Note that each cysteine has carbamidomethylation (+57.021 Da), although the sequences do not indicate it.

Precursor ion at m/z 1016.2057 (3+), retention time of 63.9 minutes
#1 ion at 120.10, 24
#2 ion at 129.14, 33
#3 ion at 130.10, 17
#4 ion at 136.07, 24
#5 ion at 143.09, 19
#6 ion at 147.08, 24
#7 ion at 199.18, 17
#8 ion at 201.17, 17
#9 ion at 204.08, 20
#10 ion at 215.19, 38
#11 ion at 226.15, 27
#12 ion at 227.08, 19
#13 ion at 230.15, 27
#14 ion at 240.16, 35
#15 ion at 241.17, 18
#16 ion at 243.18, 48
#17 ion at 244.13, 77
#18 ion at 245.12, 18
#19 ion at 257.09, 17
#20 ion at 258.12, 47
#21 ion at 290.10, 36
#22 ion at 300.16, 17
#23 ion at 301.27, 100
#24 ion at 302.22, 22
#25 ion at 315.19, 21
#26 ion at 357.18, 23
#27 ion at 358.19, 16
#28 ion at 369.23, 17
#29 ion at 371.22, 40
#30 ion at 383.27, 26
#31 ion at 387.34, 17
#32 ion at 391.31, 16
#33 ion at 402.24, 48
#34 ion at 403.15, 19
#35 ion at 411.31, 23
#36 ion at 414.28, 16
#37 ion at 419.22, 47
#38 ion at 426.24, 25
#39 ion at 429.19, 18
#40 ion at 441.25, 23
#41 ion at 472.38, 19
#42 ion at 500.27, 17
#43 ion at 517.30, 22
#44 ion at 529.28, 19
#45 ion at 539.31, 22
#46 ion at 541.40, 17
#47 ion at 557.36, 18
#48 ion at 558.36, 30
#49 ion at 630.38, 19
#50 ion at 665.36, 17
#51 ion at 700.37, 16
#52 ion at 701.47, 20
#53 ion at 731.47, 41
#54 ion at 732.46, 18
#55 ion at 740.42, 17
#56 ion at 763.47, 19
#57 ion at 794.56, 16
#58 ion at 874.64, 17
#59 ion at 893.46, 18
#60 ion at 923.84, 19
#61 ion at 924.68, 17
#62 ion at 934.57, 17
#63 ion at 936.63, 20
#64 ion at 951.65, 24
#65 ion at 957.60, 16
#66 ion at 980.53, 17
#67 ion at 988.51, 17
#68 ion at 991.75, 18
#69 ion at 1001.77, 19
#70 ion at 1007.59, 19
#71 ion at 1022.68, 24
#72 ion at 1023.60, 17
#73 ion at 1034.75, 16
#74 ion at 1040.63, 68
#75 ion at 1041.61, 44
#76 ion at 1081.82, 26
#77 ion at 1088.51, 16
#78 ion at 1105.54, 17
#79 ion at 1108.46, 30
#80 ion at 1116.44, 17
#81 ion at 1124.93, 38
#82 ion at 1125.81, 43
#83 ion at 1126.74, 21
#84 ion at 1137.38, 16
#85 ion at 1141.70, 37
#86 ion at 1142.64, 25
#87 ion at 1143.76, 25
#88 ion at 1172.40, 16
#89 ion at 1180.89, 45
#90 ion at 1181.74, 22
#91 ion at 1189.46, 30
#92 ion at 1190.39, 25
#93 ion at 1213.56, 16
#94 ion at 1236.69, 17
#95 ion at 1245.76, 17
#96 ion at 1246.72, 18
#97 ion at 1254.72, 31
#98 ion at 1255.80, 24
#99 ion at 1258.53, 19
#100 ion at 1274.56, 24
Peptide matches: {"IEQEGIQSSVQNAGHTILTPLVTLDTPGK": "99%"}
Modified residues: none
Bonds covered: 18 of 28
Species: Exaiptasia diaphana
Measured neutral mass: 3045.595 Da
Identified fragments: 129.14 y1-H2O, 147.08 y1, 204.08 y2, 215.19 a2, 243.18 b2, 301.27 y3, 371.22 b3, 402.24 y4, 500.27 b4, 517.30 y5, 529.28 a5, 539.31 b5-H2O, 557.36 b5, 630.38 y6, 731.47 y7, 732.46 y7 iso1, 988.51 y19++, 1040.63 y10, 1041.61 y10 iso1, 1081.82 y21++, 1124.93 y22++, 1141.70 y11, 1142.64 y11 iso1, 1189.46 y23++, 1245.76 y24++, 1254.72 y12, 1255.80 y12 iso1, 1274.56 y25++

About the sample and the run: Biological source: Exaiptasia diaphana. Conditions of this sample: material: host tissue fraction (symbionts removed). Peptides were produced with trypsin as the protease. The instrument in this experiment was Orbitrap Fusion Lumos; ions were fragmented by HCD. Fragment masses are of low resolution, good to about 0.5 m/z.